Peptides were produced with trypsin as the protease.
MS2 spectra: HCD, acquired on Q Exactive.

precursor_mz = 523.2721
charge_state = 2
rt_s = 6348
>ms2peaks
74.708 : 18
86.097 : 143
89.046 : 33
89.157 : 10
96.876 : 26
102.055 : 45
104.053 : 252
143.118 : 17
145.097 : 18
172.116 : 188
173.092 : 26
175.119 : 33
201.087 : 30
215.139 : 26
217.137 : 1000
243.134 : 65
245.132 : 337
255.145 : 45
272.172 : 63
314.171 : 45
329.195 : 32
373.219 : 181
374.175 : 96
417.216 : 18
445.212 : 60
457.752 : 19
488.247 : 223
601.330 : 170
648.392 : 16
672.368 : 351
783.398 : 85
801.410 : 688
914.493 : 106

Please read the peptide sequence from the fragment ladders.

The precursor, m/z 523.2721 with charge state 2+, has neutral mass 1044.530 Da.

The y series is read from the C-terminus and starts from water plus a proton (19.018):
y1 175.119: +156.101 = R
y2 272.172: +97.053 = P
y3 373.219: +101.047 = T
y4 488.247: +115.028 = D
y5 601.330: +113.083 = L/I
y6 672.368: +71.038 = A
y7 801.410: +129.042 = E
y8 914.493: +113.083 = L/I
Delta mass, final y ion to intact peptide (MH+): 131.04 = M

Here is the b series, read from the N-terminus and starting from a proton (1.007):
b2 245.132: +244.125 = a gap (could be F + P, or L/I + M, in either order)
b3 374.175: +129.043 = E
b4 445.212: +71.037 = A

matched_peptide = MLEAIDTPR; calculated_mass = 1044.527 Da. Telling L from I takes more than these masses.

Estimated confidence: very strong, 99%
Fragment ions:
86.10 imm L/I
102.06 imm E
104.05 imm M
173.09 internal EA-CO
175.12 y(1)
201.09 internal EA
215.14 internal LE-CO
217.14 a(2)
243.13 internal LE
245.13 b(2)
255.15 y(2)-NH3
272.17 y(2)
314.17 internal LEA
373.22 y(3)
374.18 b(3)
417.22 a(4)
445.21 b(4)
457.75 y(8)++
488.25 y(4)
601.33 y(5)
672.37 y(6)
783.40 y(7)-H2O
801.41 y(7)
914.49 y(8)